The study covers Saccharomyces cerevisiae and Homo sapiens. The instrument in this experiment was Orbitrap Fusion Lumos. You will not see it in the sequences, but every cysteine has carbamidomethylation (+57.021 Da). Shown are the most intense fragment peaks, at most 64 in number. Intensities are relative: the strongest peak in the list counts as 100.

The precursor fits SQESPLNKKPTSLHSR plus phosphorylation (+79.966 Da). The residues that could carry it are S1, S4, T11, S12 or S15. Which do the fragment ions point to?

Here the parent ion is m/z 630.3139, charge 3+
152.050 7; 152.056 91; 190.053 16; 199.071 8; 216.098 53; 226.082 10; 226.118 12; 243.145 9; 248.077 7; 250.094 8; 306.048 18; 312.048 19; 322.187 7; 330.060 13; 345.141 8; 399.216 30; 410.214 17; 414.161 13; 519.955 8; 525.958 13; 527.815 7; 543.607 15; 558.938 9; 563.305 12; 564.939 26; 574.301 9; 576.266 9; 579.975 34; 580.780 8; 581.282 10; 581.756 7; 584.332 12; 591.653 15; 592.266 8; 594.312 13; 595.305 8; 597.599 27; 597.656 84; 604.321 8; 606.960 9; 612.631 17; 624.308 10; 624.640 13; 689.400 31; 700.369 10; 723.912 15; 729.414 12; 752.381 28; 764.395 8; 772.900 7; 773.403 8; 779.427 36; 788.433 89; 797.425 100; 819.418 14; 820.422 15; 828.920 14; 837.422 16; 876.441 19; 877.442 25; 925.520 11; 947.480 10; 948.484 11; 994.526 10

Assigned site S4: SQES[Phospho]PLNKKPTSLHSR. The site that agrees with b(2)+ at 216.098, b(3)+ at 345.141 and y(14)++ at 837.422 is S4 and not S1. Supporting ion data: y(10)++ at 584.332, y(12)++ at 689.400 and y(7)+ at 797.425. Fit: S4, not T11. Ion(s) y(10)++ at 584.332, y(12)++ at 689.400 and y(7)+ at 797.425: match for S4, no match for S12.

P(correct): 0.99
Interpreted peaks: 700.369 (y(6)+); 797.425 (y(7)+ +P); 925.520 (y(8)+ +K); 584.332 (y(10)++ +NK); 689.400 (y(12)++ +PL); 772.900 (y(13)++ +S[Phospho]); 837.422 (y(14)++ +E); 216.098 (b(2)+ +SQ); 345.141 (b(3)+ +E); 723.912 (y(13)-H3PO4++); 788.433 (y(14)-H3PO4++); 199.071 (b(2)-NH3+); 414.161 (b(4)-H3PO4+); 994.526 (b(9)-H3PO4+); 597.656 (precursor-H3PO4+++); 624.308 (precursor-H2O+++); 624.640 (precursor-NH3+++); 243.145 (internal NK); 773.403 (y(13)++ iso1)